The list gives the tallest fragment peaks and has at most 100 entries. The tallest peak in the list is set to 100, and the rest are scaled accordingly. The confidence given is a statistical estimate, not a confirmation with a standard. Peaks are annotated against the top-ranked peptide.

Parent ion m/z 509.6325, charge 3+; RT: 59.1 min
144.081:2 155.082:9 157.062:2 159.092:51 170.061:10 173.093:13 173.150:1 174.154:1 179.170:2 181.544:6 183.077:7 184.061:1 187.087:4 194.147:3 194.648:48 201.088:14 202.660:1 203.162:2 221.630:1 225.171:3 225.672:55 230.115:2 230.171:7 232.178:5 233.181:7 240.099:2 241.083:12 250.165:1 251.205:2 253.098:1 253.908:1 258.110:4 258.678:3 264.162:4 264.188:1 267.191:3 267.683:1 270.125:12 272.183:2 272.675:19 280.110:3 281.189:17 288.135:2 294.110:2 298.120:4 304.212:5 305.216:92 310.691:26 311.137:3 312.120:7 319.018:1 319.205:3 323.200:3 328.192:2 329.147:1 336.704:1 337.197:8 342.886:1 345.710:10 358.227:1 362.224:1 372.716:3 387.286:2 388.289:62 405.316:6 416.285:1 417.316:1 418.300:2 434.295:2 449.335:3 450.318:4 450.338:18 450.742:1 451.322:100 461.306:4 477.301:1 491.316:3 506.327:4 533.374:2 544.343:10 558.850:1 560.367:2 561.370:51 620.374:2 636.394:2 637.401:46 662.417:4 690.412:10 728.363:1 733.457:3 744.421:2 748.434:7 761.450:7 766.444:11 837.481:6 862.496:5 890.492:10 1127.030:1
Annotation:
y1	451.32
y2	637.40
y2²⁺	319.21
y3	766.44
y4	837.48
b2	561.37
b2²⁺	281.19
b3	690.41
b3²⁺	345.71
b4	761.45
b5	890.49
y1-NH3	434.30
y2-NH3	620.37
y2-NH3²⁺	310.69
y3-H2O	748.43
b2-NH3	544.34
b2-H2O²⁺	272.18
b2-NH3²⁺	272.68
b3-H2O²⁺	336.70
b3-NH3²⁺	337.20
b4-NH3	744.42
b4-NH3²⁺	372.72
a1	405.32
a2	533.37
a3	662.42
a4	733.46
a5	862.50
internal EA-CO	173.09
internal EA-H2O	183.08
internal EA	201.09
internal QE-CO	230.12
internal QE-H2O	240.10
internal QE	258.11
internal QEA-H2O	311.14
internal QEA	329.15
immonium W	159.09
whole tag	305.22
First choice: K[TMTpro]QEAEWK[TMTpro]
Estimated confidence: 0.45
Competing matches: [TMTpro]-KQEAEWK[TMTpro] (0.10)
The doubt is over which residue is modified.
Neutral mass: 1525.876 Da

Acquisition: Sample: Mus musculus. Recorded for this sample: strain: Ts65Dn x B6C3F1 offspring; material: cerebral cortex synaptic fraction; extract: Triton-insoluble synaptic fraction. The proteins had been digested by trypsin. These spectra were measured on Orbitrap Fusion.